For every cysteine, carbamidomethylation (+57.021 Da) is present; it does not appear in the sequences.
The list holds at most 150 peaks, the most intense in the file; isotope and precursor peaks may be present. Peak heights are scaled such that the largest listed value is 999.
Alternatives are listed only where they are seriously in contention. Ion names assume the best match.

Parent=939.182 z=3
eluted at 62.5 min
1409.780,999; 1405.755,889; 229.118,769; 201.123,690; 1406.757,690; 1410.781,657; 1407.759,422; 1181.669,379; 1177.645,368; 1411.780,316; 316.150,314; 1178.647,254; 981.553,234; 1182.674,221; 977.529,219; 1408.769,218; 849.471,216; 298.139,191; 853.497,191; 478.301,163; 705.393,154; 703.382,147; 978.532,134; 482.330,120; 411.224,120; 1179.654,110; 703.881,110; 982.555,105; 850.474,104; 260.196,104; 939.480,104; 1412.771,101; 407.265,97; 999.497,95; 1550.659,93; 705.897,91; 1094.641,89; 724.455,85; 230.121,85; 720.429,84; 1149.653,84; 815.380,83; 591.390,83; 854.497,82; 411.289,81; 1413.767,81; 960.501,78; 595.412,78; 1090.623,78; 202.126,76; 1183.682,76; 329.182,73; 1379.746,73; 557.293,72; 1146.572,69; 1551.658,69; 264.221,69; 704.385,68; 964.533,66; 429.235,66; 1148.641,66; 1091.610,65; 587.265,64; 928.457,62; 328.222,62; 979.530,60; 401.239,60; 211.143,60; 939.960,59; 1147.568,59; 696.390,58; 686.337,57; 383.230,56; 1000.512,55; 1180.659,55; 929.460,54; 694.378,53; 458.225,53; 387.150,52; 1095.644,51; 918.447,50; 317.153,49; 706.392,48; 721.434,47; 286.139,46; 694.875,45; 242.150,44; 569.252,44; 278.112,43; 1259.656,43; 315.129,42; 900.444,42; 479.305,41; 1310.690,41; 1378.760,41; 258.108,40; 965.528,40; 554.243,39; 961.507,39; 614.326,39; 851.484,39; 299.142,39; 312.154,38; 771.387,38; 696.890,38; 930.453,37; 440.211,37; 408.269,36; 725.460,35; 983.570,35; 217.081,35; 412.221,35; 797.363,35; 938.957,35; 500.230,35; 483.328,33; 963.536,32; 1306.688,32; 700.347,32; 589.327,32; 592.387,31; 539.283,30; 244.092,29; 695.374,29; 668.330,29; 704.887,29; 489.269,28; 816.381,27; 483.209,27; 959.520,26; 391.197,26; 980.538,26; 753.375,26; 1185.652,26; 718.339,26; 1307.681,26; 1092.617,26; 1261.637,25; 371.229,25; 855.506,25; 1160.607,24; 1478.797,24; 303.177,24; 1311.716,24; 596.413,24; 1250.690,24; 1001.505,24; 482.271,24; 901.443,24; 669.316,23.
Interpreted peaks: 260.196 y2 +LK, 407.265 y3 +F, 478.301 y4 +A, 591.390 y5 +I, 720.429 y6 +E, 849.471 y7 +E, 977.529 y8 +Q, 489.269 y8++, 1090.623 y9 +L, 1177.645 y10 +S, 589.327 y10++, 1306.688 y11 +E, 1405.755 y12 +V, 703.382 y12++, 959.520 y8-H2O, 960.501 y8-NH3, 694.378 y12-H2O++, 1149.653 y19-H2O++, 1185.652 y20-NH3++, 298.139 int. VES-H2O, 316.150 int. VES, 329.182 int. SLQ, 387.150 int. QEE, 429.235 int. VESL, 458.225 int. ESLQ, 299.142 int. VES-H2O isotope, 317.153 int. VES isotope, 408.269 y3 isotope, 479.305 y4 isotope, 694.875 y12-H2O++ isotope, 695.374 y12-H2O++ 2nd isotope, 703.881 y12++ isotope, 704.385 y12++ 2nd isotope, 704.887 y12++ 3rd isotope, 721.434 y6 isotope, 850.474 y7 isotope, 851.484 y7 2nd isotope, 961.507 y8-NH3 isotope, 978.532 y8 isotope, 979.530 y8 2nd isotope, 980.538 y8 3rd isotope, 1178.647 y10 isotope, 1179.654 y10 2nd isotope, 1180.659 y10 3rd isotope, 1307.681 y11 isotope, 1406.757 y12 isotope, 1407.759 y12 2nd isotope, 1408.769 y12 3rd isotope
Putative peptide: [Carbamyl]-NASLARLDLERKVESLQEEIAFLK
ID confidence: 0.99
Formula: C123H207N35O40
Calculated mass: 2814.5240 Da
Matched intensity: 40%
Source protein: Vimentin (VIM, P08670)
Observed mass: 2814.524 Da
Residues whose order the peaks leave open: N1-K12, L23-K24

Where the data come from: The sample originates from Homo sapiens. Fragmentation was carried out by HCD.